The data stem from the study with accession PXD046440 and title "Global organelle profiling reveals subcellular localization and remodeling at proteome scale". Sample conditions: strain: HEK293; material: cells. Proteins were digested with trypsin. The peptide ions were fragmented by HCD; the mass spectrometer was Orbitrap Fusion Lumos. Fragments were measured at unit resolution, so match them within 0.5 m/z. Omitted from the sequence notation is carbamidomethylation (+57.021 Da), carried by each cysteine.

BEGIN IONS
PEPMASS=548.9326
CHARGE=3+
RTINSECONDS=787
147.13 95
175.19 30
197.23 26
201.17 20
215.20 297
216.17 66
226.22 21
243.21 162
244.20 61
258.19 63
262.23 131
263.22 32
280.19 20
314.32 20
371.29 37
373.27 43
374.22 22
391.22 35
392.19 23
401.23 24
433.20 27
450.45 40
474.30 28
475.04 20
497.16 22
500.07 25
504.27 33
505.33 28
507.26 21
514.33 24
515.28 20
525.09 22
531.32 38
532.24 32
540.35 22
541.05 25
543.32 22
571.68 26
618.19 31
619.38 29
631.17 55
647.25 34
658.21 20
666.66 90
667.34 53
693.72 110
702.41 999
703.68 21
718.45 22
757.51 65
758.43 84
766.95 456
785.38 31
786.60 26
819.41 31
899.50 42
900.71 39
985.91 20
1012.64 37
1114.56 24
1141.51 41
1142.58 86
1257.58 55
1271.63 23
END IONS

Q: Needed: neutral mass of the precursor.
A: Subtract 1.00728 from the m/z and multiply the result by 3: 1643.776 Da.

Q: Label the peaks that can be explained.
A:
147.13 y1
262.23 y2
391.22 y3
504.27 y4
666.66 y11++
243.21 b2
314.32 b3
785.38 b7
899.50 b8
450.45 b8++
1141.51 b10
373.27 y3-H2O
1114.56 y9-NH3
693.72 y12-NH3++
215.20 a2

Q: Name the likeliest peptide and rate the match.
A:
1) LEAAERDNQNLEDK | near certain, 99%

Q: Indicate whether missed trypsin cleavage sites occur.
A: The peptide has 1, after R6.